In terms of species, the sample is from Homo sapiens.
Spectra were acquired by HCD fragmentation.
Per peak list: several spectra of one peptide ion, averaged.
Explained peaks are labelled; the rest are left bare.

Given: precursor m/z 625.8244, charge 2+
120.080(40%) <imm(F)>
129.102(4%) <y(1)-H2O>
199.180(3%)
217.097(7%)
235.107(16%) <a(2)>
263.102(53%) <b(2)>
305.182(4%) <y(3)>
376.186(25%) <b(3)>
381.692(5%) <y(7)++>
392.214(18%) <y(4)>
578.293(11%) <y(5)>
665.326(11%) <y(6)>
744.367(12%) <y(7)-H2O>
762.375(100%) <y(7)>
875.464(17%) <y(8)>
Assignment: FDILPSWSGTK [99%]
PTMs: none
Elemental formula: C59H87N13O17
Calculated mass: 1249.6343 Da
Order not shown by the fragments: F1-D2, G9-K11